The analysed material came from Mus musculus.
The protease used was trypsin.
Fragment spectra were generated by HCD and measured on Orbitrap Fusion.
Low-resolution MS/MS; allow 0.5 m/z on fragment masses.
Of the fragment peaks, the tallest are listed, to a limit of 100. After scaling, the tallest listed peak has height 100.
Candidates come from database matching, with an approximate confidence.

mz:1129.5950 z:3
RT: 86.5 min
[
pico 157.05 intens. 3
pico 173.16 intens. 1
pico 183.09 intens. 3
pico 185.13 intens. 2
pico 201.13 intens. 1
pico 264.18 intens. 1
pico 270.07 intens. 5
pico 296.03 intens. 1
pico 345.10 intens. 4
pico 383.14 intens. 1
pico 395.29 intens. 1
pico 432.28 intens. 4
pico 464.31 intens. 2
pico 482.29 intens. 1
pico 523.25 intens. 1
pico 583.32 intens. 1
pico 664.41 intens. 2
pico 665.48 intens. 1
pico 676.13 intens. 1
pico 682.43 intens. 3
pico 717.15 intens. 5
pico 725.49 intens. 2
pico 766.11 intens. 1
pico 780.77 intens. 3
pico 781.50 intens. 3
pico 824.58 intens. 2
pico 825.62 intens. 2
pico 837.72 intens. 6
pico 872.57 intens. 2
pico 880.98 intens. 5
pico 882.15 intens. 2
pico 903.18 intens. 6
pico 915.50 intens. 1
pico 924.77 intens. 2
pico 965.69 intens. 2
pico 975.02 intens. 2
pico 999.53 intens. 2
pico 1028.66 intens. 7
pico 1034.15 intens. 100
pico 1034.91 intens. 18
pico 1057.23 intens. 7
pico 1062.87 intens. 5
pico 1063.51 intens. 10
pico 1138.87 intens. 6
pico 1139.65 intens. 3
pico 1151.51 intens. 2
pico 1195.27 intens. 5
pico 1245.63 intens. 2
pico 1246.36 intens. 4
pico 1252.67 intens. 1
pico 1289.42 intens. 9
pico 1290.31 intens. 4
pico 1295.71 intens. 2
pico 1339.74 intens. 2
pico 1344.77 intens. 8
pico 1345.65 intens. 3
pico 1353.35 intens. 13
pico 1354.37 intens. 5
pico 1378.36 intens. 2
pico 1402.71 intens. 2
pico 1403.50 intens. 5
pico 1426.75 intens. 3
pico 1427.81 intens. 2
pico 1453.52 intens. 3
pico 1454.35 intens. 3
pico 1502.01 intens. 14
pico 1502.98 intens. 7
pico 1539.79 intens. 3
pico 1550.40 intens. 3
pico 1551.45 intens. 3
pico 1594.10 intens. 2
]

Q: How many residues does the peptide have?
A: 33 residues long.

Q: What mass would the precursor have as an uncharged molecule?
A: (m/z − 1.00728) × 3 = 3385.763 Da.

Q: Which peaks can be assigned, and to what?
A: b2-18 = 183.09 | b3-18 = 270.07 | y3 = 345.10 | y4 = 432.28 | b7-18 = 664.41 | b7-18 iso1 = 665.48 | b7 = 682.43 | y7 = 717.15 | y17^2+ = 903.18 | y30^3+ = 1034.15 | y31^3+ = 1062.87 | y11 = 1151.51 | y25^2+ = 1289.42 | y13 = 1339.74 | y26^2+ = 1353.35 | y14 = 1426.75 | y14 iso1 = 1427.81 | y28^2+ = 1453.52 | y29^2+ = 1502.01 | y15 = 1539.79 | y30^2+ = 1550.40

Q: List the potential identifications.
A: VTSPPTVQSTISSSPIHQLSSTIGTYATLSPTK
Conf.: very strong, 99%

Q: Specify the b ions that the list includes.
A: b7.